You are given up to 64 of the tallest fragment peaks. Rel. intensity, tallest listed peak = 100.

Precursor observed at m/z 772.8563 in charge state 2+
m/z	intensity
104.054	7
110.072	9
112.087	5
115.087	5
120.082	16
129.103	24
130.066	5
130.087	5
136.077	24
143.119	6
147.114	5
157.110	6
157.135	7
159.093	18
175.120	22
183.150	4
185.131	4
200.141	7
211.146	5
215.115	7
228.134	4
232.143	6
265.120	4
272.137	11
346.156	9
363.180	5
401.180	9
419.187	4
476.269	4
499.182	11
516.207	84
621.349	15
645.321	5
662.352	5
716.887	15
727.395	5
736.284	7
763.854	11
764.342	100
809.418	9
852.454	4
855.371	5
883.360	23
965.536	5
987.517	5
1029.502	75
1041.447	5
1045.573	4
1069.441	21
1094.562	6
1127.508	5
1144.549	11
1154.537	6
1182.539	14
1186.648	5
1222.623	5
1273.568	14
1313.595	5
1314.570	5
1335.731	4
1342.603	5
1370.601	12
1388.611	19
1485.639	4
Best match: RDEDGYFWIMGR [confident]
PTMs: none
Calculated mass: 1543.6878 Da
Error: +6.6 ppm
Explained intensity: 77%
Cleavages seen: 10 of 11
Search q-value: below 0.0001
Observed mass: 1543.698 Da
Identified fragments:
104.054	7	imm M
110.072	9	?
112.087	5	imm R-NH3
115.087	5	?
120.082	16	imm F
129.103	24	?
130.066	5	?
130.087	5	?
136.077	24	imm Y
143.119	6	?
147.114	5	?
157.110	6	y1-H2O
157.135	7	?
159.093	18	imm W
175.120	22	y1
183.150	4	?
185.131	4	?
200.141	7	?
211.146	5	?
215.115	7	y2-NH3
228.134	4	?
232.143	6	y2
265.120	4	?
272.137	11	b2
346.156	9	y3-NH3
363.180	5	y3
401.180	9	b3
419.187	4	?
476.269	4	y4
499.182	11	b4-NH3
516.207	84	b4
621.349	15	?
645.321	5	y5-NH3
662.352	5	y5
716.887	15	?
727.395	5	?
736.284	7	b6
763.854	11	prec-H2O²⁺
764.342	100	prec-NH3²⁺
809.418	9	y6
852.454	4	?
855.371	5	a7
883.360	23	b7
965.536	5	?
987.517	5	?
1029.502	75	y8
1041.447	5	a8
1045.573	4	?
1069.441	21	b8
1094.562	6	?
1127.508	5	y9-NH3
1144.549	11	y9
1154.537	6	a9
1182.539	14	b9
1186.648	5	?
1222.623	5	?
1273.568	14	y10
1313.595	5	b10
1314.570	5	?
1335.731	4	?
1342.603	5	a11
1370.601	12	b11
1388.611	19	y11
1485.639	4	?
Another precursor seems to contribute: IPLQELTYLDVNK (2+, m/z 773.44): y1 = 147.114 | b2 = 211.146 | y7 = 852.454 | y8 = 965.536 | b10 = 1186.648 | y11 = 1335.731

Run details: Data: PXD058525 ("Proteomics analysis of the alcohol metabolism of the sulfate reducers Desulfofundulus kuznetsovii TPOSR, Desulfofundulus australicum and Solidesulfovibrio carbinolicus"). The sample: material: cells; genotype: wild type; treatment: electron donor: methanol; dose: 20 mM; medium: sulfate basal medium with cobalt and vitamin B12; time: mid-exponential phase. The protease here was trypsin. The instrument was Orbitrap Exploris 480, and the fragmentation method was HCD.